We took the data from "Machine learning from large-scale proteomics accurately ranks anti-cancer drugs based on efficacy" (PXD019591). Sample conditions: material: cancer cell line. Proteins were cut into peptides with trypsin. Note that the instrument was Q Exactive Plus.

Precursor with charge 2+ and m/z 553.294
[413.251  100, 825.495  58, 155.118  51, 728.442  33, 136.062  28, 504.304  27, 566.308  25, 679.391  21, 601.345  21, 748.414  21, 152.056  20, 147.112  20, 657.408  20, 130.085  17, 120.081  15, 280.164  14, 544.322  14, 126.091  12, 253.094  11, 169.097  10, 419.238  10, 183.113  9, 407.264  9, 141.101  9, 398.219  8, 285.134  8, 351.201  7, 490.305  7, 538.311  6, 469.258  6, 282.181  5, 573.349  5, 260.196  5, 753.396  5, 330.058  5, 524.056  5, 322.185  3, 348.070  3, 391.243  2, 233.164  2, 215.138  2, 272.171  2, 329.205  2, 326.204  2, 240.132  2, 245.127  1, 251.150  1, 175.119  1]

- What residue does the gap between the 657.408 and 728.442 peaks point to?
  Spacing 71.034 -> alanine (A), residue mass 71.037.

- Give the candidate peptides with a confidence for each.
  S(+79.97)LPALHFIK 99%

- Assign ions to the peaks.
  413.251 -> y7++ | 825.495 -> y7 | 728.442 -> y6 | 504.304 -> prec-H3PO4++ | 566.308 -> PALHF internal | 679.391 -> PALHFI internal | 601.345 -> b6-H3PO4 | 748.414 -> b7-H3PO4 | 147.112 -> y1 | 657.408 -> y5 | 130.085 -> y1-NH3 | 120.081 -> immonium F | 280.164 -> b3-H3PO4 | 544.322 -> y4 | 253.094 -> a2 | 169.097 -> PA internal | 419.238 -> PALH internal | 183.113 -> b2-H3PO4 | 407.264 -> y3 | 141.101 -> PA-CO internal | 398.219 -> LHF internal | 285.134 -> HF internal | 351.201 -> b4-H3PO4 | 282.181 -> LPA internal | 260.196 -> y2 | 322.185 -> ALH internal | 329.205 -> y5++ | 251.150 -> LH internal

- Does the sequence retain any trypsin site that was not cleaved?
  Count: 0.

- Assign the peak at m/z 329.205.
  For m/z 329.205, the assignment is y5++: the last 5 residues (LHFIK), charge 2+.